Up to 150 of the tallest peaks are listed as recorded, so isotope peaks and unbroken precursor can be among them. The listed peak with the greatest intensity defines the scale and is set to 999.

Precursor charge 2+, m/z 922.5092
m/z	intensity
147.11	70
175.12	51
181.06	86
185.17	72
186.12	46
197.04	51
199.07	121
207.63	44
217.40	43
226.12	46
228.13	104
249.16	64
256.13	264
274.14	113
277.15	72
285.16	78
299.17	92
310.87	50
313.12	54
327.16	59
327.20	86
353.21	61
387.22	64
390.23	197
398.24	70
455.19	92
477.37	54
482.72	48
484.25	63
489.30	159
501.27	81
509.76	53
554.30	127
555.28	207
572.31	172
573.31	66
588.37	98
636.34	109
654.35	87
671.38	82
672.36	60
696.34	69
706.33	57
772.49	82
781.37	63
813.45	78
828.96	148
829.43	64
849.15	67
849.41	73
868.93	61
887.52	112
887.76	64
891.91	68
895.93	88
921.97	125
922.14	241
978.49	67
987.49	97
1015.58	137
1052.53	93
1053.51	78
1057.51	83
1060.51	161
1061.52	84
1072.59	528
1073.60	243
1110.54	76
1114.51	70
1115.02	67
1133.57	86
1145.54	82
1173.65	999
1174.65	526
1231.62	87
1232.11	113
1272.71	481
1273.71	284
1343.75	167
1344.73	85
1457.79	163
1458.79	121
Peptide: SSVLNAVTGQDLAVVSGVK
Confidence in the match: secure
Lower-ranked matches: none
Modified residues: none | Elemental formula: C79H138N22O28 | Calculated monoisotopic mass: 1843.0051 Da | Intensity explained: 62% | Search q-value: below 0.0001 | Source protein: GTPase (WMQ36_30410, A0ABV1DJE9) | Location: 25-43 | Protein's organism: Enterocloster hominis | Neutral mass: 1843.004 Da
Identified fragments: 147.11 is y1, 390.23 is y4, 489.30 is y5, 588.37 is y6, 772.49 is y8, 887.52 is y9, 1015.58 is y10, 1072.59 is y11, 1173.65 is y12, 1272.71 is y13, 1343.75 is y14, 1457.79 is y15, 274.14 is b3, 387.22 is b4, 501.27 is b5, 572.31 is b6, 671.38 is b7, 829.43 is b9, 256.13 is b3-18, 484.25 is b5-17, 554.30 is b6-18, 555.28 is b6-17, 654.35 is b7-17, 228.13 is internal-LN, 285.16 is internal-NAV, 299.17 is internal-LNA, 327.20 is internal-VLN, 398.24 is internal-VLNA, 573.31 is b6 M+1, 1073.60 is y11 M+1, 1174.65 is y12 M+1, 1273.71 is y13 M+1, 1458.79 is y15 M+1

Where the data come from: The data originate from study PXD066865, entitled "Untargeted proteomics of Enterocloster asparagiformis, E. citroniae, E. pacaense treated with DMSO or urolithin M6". Conditions of this sample: material: cell lysate; treatment: vehicle (DMSO); time: 4 h. Protease: trypsin. The data come from Orbitrap Fusion.